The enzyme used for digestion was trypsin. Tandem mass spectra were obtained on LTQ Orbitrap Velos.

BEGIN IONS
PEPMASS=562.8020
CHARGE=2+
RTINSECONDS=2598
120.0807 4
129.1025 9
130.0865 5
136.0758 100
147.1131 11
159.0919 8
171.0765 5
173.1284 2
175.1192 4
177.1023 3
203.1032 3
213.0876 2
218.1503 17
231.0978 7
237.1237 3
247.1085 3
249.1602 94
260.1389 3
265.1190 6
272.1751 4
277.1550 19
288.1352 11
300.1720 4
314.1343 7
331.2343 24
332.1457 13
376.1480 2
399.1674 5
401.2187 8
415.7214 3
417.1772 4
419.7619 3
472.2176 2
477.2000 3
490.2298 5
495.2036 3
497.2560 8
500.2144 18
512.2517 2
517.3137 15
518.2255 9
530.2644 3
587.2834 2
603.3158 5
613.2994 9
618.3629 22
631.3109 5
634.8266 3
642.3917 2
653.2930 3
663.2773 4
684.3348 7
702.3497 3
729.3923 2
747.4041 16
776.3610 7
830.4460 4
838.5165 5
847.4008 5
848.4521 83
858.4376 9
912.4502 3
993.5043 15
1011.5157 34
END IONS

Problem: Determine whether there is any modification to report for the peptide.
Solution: No.

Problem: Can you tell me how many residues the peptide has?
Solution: It contains 9 residues.

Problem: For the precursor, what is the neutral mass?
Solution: Evaluating 2 × (m/z − 1.00728) gives 1123.589 Da.

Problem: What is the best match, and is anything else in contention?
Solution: {"IYTETWLAK": "near certain"}

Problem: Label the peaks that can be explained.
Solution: 147.1131 y1 +K, 218.1503 y2 +A, 331.2343 y3 +L, 517.3137 y4 +W, 618.3629 y5 +T, 747.4041 y6 +E, 848.4521 y7 +T, 1011.5157 y8 +Y, 277.1550 b2 +IY, 129.1025 y1-18, 130.0865 y1-17, 729.3923 y6-18, 830.4460 y7-18, 415.7214 y7-18(2+), 993.5043 y8-18, 497.2560 y8-18(2+), 776.3610 b6-18, 249.1602 a2, 203.1032 int(TE-28), 213.0876 int(TE-18), 231.0978 int(TE), 237.1237 int(YT-28), 247.1085 int(YT-18), 260.1389 int(TW-28), 265.1190 int(YT), 272.1751 int(WL-28), 288.1352 int(TW), 300.1720 int(WL), 314.1343 int(TET-18), 332.1457 int(TET), 399.1674 int(ETW-18), 401.2187 int(TWL), 417.1772 int(ETW), 518.2255 int(TETW), 530.2644 int(ETWL), 136.0758 Imm-Y, 159.0919 Imm-W

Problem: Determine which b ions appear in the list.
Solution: b2.

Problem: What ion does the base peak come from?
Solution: What appears at m/z 136.0758 is Imm-Y, namely the immonium ion of tyrosine.

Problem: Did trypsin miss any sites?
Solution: No, none.

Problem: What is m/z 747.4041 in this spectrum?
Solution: The peak at m/z 747.4041 is y6: the last 6 residues (ETWLAK), charge 1+.